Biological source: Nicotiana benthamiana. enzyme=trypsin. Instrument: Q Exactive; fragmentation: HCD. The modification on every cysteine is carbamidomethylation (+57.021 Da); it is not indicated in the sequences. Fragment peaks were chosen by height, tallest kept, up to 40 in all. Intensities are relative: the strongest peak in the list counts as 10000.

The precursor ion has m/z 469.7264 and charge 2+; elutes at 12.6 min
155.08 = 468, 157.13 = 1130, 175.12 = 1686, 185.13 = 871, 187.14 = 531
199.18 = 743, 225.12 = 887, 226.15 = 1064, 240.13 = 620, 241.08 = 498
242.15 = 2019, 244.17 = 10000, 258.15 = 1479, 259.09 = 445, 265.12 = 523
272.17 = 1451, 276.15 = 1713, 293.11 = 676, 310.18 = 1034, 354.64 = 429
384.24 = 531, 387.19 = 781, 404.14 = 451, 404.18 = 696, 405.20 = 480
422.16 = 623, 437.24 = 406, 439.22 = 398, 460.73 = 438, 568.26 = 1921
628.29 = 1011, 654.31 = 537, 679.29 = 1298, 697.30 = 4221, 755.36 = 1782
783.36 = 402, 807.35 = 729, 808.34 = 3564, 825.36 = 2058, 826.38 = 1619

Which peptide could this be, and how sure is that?
LQEYEEK
Probability: 99%
Not ruled out: nothing close

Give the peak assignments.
{"y5": 697.30, "y6-NH3": 808.34, "y6": 825.36, "b2": 242.15, "y4": 568.26, "y2": 276.15, "y2-H2O": 258.15, "y5-H2O": 679.29, "b2-NH3": 225.12, "y3-H2O": 387.19, "y6-H2O": 807.35, "y6-H2O²⁺": 404.18, "internal EY": 293.11, "internal EYE": 422.16, "internal EY-CO": 265.12, "internal EE-H2O": 241.08, "y3": 405.20, "internal EE": 259.09, "prec-H2O²⁺": 460.73}